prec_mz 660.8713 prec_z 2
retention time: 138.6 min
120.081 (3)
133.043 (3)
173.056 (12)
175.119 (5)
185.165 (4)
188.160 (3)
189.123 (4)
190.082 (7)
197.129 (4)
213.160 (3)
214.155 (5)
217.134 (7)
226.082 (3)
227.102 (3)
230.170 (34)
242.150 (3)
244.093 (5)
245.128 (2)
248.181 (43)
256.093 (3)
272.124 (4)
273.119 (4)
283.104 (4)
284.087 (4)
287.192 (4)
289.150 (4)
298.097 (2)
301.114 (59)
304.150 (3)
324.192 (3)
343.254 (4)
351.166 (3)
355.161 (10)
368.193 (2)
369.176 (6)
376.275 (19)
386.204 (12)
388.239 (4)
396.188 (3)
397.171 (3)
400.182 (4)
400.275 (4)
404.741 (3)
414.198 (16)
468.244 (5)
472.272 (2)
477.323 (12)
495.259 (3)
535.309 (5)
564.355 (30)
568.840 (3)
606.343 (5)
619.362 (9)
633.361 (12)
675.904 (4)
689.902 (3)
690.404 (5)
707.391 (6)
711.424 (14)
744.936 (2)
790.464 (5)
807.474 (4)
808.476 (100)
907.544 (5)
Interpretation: GDQLVPFSTK[TMT6plex], 99%
Modified residues: a TMT 6/10/11-plex tag on K10; Molecular formula: C57[13C]4H98N13[15N]O18; Precursor mass error: -0.6 ppm; Intensity explained: 66%; Cleavages seen: 8 of 9; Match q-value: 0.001; Organism: Homo sapiens; Neutral mass: 1319.728 Da
What each peak is: 808.476 [y5] | 301.114 [b3] | 230.170 [tag ion] | 564.355 [y3] | 376.275 [y1] | 414.198 [b4] | 711.424 [y4] | 386.204 [a4] | 173.056 [b2] | 477.323 [y2] | 217.134 [int. PF-CO] | 244.093 [int. DQ] | 214.155 [int. QL-CO] | 790.464 [y5-H2O] | 907.544 [y6] | 283.104 [b3-H2O] | 185.165 [int. LV-CO] | 197.129 [int. VP] | 273.119 [a3] | 284.087 [b3-NH3] | 120.081 [imm(F)] | 213.160 [int. LV] | 242.150 [int. QL] | 495.259 [b5-H2O] | 397.171 [b4-NH3] | 404.741 [y5++] | 396.188 [b4-H2O] | 245.128 [int. PF]

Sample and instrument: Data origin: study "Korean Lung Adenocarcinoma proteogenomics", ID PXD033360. The sample was taken from Homo sapiens. Recorded for this sample: material: lung tissue; clinical group: never-smoker lung adenocarcinoma without EGFR or ALK alteration; extract: tryptic peptides, high-pH reversed-phase fraction, global proteome; fraction: 12. Protein cleavage by trypsin. Acquired on Q Exactive with HCD.